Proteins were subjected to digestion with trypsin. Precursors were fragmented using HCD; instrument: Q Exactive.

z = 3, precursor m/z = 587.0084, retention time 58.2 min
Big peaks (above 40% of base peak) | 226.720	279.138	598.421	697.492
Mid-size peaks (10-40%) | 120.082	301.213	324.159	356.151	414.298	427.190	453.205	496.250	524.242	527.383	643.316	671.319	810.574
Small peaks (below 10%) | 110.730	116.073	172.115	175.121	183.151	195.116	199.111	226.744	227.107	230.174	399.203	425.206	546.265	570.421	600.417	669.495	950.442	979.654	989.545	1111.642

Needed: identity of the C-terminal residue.
Tyrosine, written Y.

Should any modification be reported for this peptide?
Yes, list a TMT 6/10/11-plex tag on the N-terminus.

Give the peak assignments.
279.14 [y2 +PY] | 301.21 [b1 +[TMT6plex]-A] | 414.30 [b2 +L] | 527.38 [b3 +L] | 598.42 [b4 +A] | 697.49 [b5 +V] | 810.57 [b6 +L] | 570.42 [a4] | 669.50 [a5] | 195.12 [int. PP] | 199.11 [int. PE-CO] | 227.11 [int. PE] | 324.16 [int. PPE] | 356.15 [int. PEE] | 427.19 [int. PEEA] | 453.21 [int. PPEE] | 524.24 [int. PPEEA] | 671.32 [int. PPEEAF] | 120.08 [imm(F)] | 230.17 [cleaved tag]

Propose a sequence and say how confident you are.
[TMT6plex]-ALLAVLPPEEAFPY
Confidence: very high, 99%